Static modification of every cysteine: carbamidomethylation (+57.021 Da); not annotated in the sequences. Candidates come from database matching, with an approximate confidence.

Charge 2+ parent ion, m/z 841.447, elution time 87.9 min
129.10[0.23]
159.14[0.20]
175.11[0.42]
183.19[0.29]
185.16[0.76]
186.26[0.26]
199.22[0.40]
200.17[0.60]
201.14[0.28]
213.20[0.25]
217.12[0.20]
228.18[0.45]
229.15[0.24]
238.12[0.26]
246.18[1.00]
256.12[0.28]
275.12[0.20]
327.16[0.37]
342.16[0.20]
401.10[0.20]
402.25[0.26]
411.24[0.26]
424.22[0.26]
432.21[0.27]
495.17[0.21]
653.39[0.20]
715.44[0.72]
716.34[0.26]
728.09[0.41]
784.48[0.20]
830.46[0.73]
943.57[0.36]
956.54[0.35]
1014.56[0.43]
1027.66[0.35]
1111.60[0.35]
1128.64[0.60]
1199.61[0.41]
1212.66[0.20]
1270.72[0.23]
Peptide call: INPSAANAIDGLIADAR
Confidence: 99%
Also possible: none found
Modifications: none | Monoisotopic mass: 1680.8795 Da | Bonds covered: 11 of 16 | Observed mass: 1680.879 Da | Residues the ladder does not order: I1-N2, P3-S4, G11-I13, A14-D15
Peak assignments: 246.18 (y2) | 830.46 (y8) | 715.44 (y7) | 1128.64 (y11) | 200.17 (a2) | 228.18 (b2) | 1014.56 (y10) | 175.11 (y1) | 1199.61 (y12) | 728.09 (y15(2+)) | 943.57 (y9) | 1111.60 (y11-NH3) | 432.21 (y4) | 716.34 (y7+i) | 1270.72 (y13)

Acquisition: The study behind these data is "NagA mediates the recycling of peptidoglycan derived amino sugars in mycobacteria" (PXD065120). Origin (species): Mycolicibacterium smegmatis. Recorded for this sample: material: whole cells; medium: Middlebrook 7H9; time: mid-exponential phase (OD600 0.8); genotype: nagA deletion mutant. The sample was digested using trypsin. Which instrument? Orbitrap Fusion. Expect fragment mass errors of up to 0.5 m/z.